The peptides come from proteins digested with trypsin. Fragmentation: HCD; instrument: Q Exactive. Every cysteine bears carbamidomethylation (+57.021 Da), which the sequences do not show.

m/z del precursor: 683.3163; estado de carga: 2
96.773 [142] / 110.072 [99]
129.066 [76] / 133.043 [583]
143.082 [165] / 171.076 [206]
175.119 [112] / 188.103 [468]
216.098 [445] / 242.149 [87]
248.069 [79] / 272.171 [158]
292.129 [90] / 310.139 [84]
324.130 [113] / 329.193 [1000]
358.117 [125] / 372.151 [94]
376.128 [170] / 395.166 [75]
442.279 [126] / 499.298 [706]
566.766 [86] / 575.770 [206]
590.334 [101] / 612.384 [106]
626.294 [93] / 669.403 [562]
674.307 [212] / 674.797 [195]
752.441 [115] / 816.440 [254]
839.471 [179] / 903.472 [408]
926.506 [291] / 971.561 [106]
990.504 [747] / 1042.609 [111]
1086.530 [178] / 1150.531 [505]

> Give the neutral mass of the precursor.
From (m/z − 1.00728) × 2 we get 1364.618 Da.

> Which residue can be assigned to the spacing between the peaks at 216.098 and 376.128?
The interval measures 160.030 and matches cysteine (C) with carbamidomethylation, residue mass 160.031.

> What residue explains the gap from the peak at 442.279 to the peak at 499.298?
Observed difference: 57.019. Matching residue: glycine (G). Residue mass: 57.021.

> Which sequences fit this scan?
{"NTCSSM(ox)GLGIGPR": 0.99}

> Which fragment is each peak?
329.193 = y3, 990.504 = y10, 499.298 = y5, 133.043 = imm. C(cam), 669.403 = y7, 1150.531 = y11, 188.103 = a2, 216.098 = b2, 903.472 = y9, 926.506 = y10-CH4SO, 816.440 = y8, 674.307 = precursor-H2O++, 575.770 = y11++, 674.797 = precursor-NH3++, 839.471 = y9-CH4SO, 1086.530 = y11-CH4SO, 376.128 = b3, 272.171 = y2, 442.279 = y4, 358.117 = b3-H2O, 752.441 = y8-CH4SO, 175.119 = y1, 612.384 = y6, 626.294 = y12++, 566.766 = y11-H2O++, 248.069 = internal CS

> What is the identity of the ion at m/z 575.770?
The ion at m/z 575.770 is y11++, corresponding to the last 11 residues (CSSMGLGIGPR), charge 2+.

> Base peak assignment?
You are looking at y3 at m/z 329.193, which corresponds to the last 3 residues (GPR), charge 1+.